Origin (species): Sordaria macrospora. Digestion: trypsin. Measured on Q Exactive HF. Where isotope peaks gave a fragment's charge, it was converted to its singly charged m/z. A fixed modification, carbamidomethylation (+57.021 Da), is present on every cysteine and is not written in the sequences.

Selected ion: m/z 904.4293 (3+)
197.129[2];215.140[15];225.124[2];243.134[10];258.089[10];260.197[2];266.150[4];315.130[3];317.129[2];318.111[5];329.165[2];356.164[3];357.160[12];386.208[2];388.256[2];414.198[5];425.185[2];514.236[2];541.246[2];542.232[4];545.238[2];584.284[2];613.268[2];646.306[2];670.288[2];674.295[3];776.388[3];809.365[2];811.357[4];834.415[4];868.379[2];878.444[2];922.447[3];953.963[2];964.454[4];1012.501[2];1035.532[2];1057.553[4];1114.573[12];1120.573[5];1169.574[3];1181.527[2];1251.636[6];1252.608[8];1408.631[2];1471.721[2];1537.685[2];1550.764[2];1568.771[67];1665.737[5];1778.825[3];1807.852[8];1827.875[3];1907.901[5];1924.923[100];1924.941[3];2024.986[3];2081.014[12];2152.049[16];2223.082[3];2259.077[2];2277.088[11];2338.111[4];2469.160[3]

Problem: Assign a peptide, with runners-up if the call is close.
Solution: EIMN[Deamidated]AAGVPCVPGYHGPEQSVEQLK
ID confidence: 0.95
Other contenders: none in contention

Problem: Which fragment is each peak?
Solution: y17 at 1924.92 | y14 at 1568.77 | y20 at 2152.05 | a2 at 215.14 | y19 at 2081.01 | VPC internal at 357.16 | y10 at 1114.57 | b2 at 243.13 | PC internal at 258.09 | y11 at 1251.64 | y17-NH3 at 1907.90 | MN[Deamidated]A internal at 318.11 | b5-H2O at 542.23 | y9 at 1057.55 | y15 2+ at 834.42 | y22 at 2338.11 | y16 at 1827.88 | y21 at 2223.08 | y23 at 2469.16 | b3-H2O at 356.16 | PCVPGY internal at 674.30 | N[Deamidated]AAG internal at 315.13 | VP internal at 197.13 | y2 at 260.20 | b7-H2O at 670.29 | b6-H2O at 613.27 | y13 at 1471.72 | b2-H2O at 225.12 | y3 at 388.26 | y14-H2O at 1550.76 | y17-H2O 2+ at 953.96 | y18 2+ at 1012.50

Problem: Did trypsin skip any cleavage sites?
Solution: There are none.

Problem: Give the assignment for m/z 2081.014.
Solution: m/z 2081.014 is y19: the last 19 residues (GVPCVPGYHGPEQSVEQLK), charge 1+.